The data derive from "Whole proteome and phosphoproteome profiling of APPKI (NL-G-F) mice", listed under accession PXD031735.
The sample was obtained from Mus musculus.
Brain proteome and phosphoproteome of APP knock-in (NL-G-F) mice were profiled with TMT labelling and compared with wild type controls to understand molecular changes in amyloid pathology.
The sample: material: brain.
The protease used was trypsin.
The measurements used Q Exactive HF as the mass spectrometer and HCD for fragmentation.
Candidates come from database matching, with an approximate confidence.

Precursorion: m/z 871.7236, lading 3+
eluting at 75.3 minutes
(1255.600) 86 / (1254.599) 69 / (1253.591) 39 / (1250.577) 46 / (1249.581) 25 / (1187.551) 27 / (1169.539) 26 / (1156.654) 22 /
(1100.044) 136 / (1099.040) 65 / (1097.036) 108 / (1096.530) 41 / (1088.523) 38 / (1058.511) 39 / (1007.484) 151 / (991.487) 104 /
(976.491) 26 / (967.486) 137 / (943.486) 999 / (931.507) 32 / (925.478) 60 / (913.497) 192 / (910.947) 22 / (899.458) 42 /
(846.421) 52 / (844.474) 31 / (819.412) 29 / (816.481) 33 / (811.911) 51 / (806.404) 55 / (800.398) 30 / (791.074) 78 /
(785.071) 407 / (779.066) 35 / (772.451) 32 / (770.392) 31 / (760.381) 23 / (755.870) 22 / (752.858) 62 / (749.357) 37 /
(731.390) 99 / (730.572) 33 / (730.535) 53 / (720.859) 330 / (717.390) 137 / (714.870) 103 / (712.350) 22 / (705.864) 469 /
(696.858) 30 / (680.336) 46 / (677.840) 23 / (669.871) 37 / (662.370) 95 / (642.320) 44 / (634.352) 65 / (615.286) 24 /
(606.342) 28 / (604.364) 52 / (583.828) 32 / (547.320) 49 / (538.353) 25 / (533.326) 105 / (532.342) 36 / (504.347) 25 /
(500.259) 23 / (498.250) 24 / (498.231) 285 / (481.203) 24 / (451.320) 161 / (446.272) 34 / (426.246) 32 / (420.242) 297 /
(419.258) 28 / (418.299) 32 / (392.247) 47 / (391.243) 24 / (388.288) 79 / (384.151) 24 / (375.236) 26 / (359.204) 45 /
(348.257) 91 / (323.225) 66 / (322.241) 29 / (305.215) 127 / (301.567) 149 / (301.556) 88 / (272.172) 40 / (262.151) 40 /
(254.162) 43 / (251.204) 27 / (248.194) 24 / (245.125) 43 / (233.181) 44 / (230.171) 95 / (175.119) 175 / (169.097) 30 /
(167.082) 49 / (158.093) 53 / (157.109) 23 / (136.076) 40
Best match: [+304.2071]-DLES[+79.9663]LS[+79.9663]PREDPEM[+15.9949]STALSR (prob. 0.98)
Modifications: a TMTpro tag on the N-terminus, phosphorylation on S4, phosphorylation on S6 and oxidation on M13; Chemical formula: C95[13C]7H172N26[15N]2O45P2S; Theoretical neutral mass: 2612.1403 Da; Error: +3.3 ppm; Share of listed intensity explained: 38%; Bond coverage: 11 of 18; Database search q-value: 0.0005; Organism: Mus musculus
Fragment ions: y1-H2O = 157.109 | y1-NH3 = 158.093 | y1 = 175.119 | y2-NH3 = 245.125 | y2 = 262.151 | whole tag = 305.215 | y3 = 375.236 | a1 = 392.247 | b1 = 420.242 | y4 = 446.272 | b2 = 533.326 | y5 = 547.320 | y6 = 634.352 | b3 = 662.370 | y7-CH4SO = 717.390 | y13-CH4SO 2+ = 720.859 | b4-H3PO4 = 731.390 | y13 2+ = 752.858 | b5-H3PO4 = 844.474 | y9-CH4SO = 943.486 | y9 = 1007.484 | y10-CH4SO = 1058.511 | y11-CH4SO = 1187.551